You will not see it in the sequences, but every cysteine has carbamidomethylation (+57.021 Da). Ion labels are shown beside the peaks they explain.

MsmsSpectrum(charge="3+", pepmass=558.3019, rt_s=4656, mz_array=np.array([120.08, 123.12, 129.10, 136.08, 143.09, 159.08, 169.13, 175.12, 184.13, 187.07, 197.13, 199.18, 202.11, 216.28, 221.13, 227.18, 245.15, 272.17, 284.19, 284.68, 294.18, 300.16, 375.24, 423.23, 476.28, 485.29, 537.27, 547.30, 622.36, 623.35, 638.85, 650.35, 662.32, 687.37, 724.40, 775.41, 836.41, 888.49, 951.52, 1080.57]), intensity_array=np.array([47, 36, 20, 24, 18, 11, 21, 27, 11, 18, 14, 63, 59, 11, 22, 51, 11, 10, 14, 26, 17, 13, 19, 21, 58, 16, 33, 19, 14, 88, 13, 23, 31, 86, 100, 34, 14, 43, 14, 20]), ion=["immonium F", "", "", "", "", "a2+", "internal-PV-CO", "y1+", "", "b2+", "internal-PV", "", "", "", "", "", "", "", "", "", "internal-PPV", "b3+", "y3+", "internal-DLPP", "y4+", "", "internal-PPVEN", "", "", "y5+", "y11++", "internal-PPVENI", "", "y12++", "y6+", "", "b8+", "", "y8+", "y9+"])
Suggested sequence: ADLPPVENITFTSIR
Estimated probability: 99%
Modified residues: none
Formula: C75H121N19O24
Monoisotopic mass: 1671.8832 Da
Intensity explained: 55%
From protein: K Homology domain-containing protein (Esi_0037_0044, D8LLL1)
Organism: Ectocarpus siliculosus
Peptide ends: one end was not made by the enzyme

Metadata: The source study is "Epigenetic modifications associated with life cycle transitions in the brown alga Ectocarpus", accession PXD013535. The sample was prepared from Ectocarpus siliculosus. The sample: strain: Ec32; material: histones from isolated nuclei; extract: acid-extracted histones, SDS-PAGE gel band, protease digest. Cleaved with trypsin. How were the spectra acquired? On Q Exactive HF-X, using HCD.